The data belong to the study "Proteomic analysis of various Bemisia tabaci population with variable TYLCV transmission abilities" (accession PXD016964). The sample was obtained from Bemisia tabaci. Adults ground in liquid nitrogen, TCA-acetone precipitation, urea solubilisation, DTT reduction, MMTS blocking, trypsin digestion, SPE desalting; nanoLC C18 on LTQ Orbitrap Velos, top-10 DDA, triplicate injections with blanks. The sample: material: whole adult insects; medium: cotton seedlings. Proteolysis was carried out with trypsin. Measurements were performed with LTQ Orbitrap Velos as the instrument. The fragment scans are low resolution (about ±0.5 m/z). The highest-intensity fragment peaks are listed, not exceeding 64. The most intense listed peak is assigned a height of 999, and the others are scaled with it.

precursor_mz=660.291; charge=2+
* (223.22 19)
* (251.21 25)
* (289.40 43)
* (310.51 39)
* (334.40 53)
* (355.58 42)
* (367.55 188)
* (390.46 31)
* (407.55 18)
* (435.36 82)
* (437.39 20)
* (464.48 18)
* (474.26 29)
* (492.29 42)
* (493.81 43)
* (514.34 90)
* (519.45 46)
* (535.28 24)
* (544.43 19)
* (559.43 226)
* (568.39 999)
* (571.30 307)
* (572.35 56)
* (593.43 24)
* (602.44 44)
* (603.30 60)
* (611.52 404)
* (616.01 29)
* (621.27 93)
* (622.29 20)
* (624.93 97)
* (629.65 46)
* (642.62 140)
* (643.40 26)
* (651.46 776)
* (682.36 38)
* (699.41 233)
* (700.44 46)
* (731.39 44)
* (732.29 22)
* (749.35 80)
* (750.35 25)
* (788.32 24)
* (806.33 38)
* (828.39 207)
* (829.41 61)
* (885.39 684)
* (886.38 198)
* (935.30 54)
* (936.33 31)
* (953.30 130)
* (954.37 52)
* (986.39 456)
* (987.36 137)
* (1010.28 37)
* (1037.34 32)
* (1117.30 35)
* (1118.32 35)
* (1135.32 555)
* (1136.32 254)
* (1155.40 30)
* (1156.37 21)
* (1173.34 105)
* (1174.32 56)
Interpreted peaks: 568.39 (y(10)++) | 651.46 (p-H2O++) | 885.39 (y(8)) | 1135.32 (y(10)) | 986.39 (y(9)) | 571.30 (y(5)) | 1136.32 (y(10) M+1) | 699.41 (y(6)) | 559.43 (y(10)-H2O++) | 828.39 (y(7)) | 886.38 (y(8) M+1) | 987.36 (y(9) M+1) | 953.30 (b(9)) | 1173.34 (b(11)) | 624.93 (y(11)++) | 621.27 (b(6)) | 514.34 (y(4)) | 435.36 (b(4)) | 749.35 (b(7)) | 829.41 (y(7) M+1) | 603.30 (b(6)-H2O) | 1174.32 (b(11) M+1) | 572.35 (y(5) M+1) | 935.30 (b(9)-H2O) | 954.37 (b(9) M+1) | 700.44 (y(6) M+1) | 731.39 (b(7)-H2O) | 493.81 (y(9)++) | 492.29 (b(5)) | 806.33 (b(8)) | 682.36 (y(6)-NH3) | 1010.28 (b(10)) | 1155.40 (b(11)-H2O) | 474.26 (b(5)-H2O) | 750.35 (b(7) M+1) | 788.32 (b(8)-H2O) | 622.29 (b(6) M+1)
Possible identities: {"ALC(mmts)TGEQGFGYK": "almost certain, 99%"}
Modifications: methylthio (MMTS) blocking on C3
Calculated mass: 1318.5686 Da
Intensity explained: 81%
Backbone bonds with an ion: 11 of 11
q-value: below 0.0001
Measured neutral mass: 1318.567 Da
Order not shown by the fragments: none